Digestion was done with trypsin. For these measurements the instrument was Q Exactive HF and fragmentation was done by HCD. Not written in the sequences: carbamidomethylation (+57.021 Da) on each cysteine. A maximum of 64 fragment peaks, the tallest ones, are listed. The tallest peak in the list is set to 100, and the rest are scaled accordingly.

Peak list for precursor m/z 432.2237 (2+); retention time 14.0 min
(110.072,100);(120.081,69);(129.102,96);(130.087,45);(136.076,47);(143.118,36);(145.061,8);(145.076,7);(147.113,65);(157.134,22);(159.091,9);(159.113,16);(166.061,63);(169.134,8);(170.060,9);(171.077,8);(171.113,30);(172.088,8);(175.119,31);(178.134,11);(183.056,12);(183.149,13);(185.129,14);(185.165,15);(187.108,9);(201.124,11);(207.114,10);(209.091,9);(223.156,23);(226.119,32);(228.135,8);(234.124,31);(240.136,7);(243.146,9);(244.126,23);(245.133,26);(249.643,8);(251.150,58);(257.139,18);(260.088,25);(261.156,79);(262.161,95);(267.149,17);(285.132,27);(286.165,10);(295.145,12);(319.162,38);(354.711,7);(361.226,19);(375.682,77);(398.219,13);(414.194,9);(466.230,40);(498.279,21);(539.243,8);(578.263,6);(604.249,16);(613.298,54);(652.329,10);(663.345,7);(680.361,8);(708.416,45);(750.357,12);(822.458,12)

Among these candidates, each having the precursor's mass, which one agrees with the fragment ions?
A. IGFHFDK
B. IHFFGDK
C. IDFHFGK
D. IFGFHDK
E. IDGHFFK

B, peptide IHFFGDK. How many b and y ions match? 4 for A, 8 for B, 3 for C, 4 for D and 3 for E.

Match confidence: 0.98
Identified fragments: 110.07 = immonium H, 120.08 = immonium F, 129.10 = y1-H2O, 130.09 = y1-NH3, 147.11 = y1, 223.16 = a2, 244.13 = y2-H2O, 251.15 = b2, 319.16 = y3, 375.68 = y6++, 398.22 = b3, 466.23 = y4, 613.30 = y5, 750.36 = y6